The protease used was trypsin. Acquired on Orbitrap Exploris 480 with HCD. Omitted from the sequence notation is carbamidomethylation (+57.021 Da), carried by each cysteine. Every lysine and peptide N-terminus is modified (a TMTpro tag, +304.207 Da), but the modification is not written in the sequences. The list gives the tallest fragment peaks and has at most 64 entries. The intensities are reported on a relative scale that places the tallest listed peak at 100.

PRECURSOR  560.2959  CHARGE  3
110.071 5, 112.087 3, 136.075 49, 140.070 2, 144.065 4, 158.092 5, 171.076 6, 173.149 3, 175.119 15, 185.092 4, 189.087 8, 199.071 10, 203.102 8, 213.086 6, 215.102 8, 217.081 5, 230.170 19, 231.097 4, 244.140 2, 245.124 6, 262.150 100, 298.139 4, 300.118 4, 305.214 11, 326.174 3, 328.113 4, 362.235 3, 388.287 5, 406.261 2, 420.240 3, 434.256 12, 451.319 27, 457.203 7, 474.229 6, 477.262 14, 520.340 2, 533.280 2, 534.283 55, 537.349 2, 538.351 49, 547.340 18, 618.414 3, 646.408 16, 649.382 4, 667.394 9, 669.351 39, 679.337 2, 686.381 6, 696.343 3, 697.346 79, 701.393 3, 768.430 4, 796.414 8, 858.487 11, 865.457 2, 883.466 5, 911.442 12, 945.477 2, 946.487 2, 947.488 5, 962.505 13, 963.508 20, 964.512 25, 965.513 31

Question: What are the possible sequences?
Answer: GDGYVDTESK
Estimated confidence: 99%

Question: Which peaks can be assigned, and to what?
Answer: [(136.075, "Imm-Y"), (189.087, "int(DT-CO)"), (199.071, "int(DT-H2O)"), (203.102, "int(TE-CO)"), (213.086, "int(TE-H2O)"), (215.102, "int(VD)"), (217.081, "int(DT)"), (231.097, "int(TE)"), (305.214, "whole tag"), (362.235, "b1"), (451.319, "y1"), (477.262, "b2"), (520.340, "y2-H2O"), (534.283, "b3"), (538.351, "y2"), (649.382, "y3-H2O"), (667.394, "y3"), (669.351, "a4"), (679.337, "b4-H2O"), (697.346, "b4"), (796.414, "b5"), (865.457, "y5-H2O"), (883.466, "y5"), (911.442, "b6"), (965.513, "y6-NH3")]
Likely also present: ELVPDSR (2+), giving y1 175.119, y2 262.150, y4 474.229, b2 547.340, b3 646.408, y6 686.381, b5 858.487